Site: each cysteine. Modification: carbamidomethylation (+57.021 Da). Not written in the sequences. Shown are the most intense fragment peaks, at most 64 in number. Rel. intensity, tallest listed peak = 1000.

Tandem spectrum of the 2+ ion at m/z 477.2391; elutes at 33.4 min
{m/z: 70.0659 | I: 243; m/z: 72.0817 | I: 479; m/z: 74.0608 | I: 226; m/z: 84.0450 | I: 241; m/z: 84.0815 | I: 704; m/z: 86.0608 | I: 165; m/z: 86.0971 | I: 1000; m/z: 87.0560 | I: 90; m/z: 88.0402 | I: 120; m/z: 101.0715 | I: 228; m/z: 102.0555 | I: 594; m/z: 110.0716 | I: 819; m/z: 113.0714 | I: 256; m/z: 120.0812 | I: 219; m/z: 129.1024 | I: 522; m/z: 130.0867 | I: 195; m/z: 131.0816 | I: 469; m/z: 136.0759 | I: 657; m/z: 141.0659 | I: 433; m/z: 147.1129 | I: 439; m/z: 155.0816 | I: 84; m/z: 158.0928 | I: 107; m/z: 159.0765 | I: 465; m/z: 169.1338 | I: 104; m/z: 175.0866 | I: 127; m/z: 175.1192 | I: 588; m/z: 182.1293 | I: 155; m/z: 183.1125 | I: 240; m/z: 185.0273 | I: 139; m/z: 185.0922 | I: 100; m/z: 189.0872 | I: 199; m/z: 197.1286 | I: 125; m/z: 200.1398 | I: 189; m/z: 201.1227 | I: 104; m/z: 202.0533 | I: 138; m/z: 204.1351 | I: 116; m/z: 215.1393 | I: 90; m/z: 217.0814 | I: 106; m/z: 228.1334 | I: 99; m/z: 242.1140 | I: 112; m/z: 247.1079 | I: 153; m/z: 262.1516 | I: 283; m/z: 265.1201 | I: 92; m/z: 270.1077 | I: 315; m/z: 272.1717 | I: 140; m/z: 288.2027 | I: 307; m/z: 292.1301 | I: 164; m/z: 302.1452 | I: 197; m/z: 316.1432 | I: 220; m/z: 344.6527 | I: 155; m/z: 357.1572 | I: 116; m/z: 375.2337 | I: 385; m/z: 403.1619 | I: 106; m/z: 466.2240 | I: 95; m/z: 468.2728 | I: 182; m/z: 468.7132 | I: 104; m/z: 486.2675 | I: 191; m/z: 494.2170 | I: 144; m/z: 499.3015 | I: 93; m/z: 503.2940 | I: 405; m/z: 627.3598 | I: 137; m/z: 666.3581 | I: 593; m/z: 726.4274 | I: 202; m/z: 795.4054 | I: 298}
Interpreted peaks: [(175.1192, "y1 +R"), (262.1516, "y2 +S"), (375.2337, "y3 +L"), (503.2940, "y4 +Q"), (666.3581, "y5 +Y"), (795.4054, "y6 +E"), (159.0765, "b2 +GT"), (158.0928, "y1-NH3"), (486.2675, "y4-NH3"), (141.0659, "b2-H2O"), (270.1077, "b3-H2O"), (131.0816, "a2"), (74.0608, "T immonium"), (84.0450, "E-H2O immonium"), (86.0971, "L/I immonium"), (101.0715, "Q immonium"), (102.0555, "E immonium"), (136.0759, "Y immonium")]
Putative peptide: GTEYQLSR
How sure: very high, 99%
Modifications: none | Chemical formula: C40H64N12O15 | Monoisotopic mass: 952.4614 Da | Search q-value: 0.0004 | Protein: Tyrosine--tRNA ligase (yars-1, G5ED95) | Organism: Caenorhabditis elegans

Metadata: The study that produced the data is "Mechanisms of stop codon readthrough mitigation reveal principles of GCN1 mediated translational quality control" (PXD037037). Organisms in this study: Caenorhabditis elegans and Homo sapiens. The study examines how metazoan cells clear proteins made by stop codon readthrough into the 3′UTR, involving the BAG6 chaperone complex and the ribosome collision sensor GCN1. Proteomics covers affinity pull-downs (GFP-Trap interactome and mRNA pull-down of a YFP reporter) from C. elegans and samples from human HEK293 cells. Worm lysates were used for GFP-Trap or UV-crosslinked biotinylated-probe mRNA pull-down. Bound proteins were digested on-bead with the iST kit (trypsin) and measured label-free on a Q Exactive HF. Digestion enzyme: trypsin. The fragmentation method was HCD, and the measurements were made on Q Exactive HF.